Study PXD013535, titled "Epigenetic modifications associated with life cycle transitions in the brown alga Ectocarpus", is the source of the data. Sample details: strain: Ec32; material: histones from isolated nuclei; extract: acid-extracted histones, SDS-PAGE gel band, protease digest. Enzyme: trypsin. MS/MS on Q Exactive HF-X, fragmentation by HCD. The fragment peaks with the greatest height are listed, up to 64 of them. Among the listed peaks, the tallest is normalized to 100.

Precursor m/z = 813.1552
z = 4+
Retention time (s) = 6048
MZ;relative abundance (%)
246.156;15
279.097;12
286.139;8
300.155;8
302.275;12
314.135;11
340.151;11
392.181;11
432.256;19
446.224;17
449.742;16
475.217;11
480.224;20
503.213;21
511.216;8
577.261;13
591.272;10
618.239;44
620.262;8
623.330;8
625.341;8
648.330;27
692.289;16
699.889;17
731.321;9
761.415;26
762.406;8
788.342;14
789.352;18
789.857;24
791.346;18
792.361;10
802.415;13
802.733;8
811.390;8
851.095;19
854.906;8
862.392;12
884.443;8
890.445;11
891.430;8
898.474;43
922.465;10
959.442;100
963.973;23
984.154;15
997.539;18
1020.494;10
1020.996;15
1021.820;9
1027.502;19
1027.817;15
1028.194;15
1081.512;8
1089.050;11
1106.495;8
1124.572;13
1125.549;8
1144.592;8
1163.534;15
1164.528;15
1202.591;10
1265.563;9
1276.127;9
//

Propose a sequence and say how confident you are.
VAEGENVFGVAHIFASFNDTFVHITDLSGR (confidence 0.99)

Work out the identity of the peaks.
432.26 (y4) | 648.33 (y6) | 761.42 (y7) | 898.47 (y8) | 449.74 (y8++) | 997.54 (y9) | 1144.59 (y10) | 623.33 (y11++) | 811.39 (y14++) | 854.91 (y15++) | 890.45 (y16++) | 963.97 (y17++) | 1020.49 (y18++) | 1089.05 (y19++) | 1124.57 (y20++) | 1202.59 (y22++) | 1276.13 (y23++) | 851.10 (y23+++) | 984.15 (y27+++) | 300.16 (b3) | 1021.00 (y18++ M+1)

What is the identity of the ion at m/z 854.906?
You are looking at y15++ at m/z 854.906, which corresponds to the last 15 residues (SFNDTFVHITDLSGR), charge 2+.

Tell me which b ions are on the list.
b3.

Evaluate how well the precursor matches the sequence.
Calculation gives m/z 813.1545, hence an error of +0.8 ppm.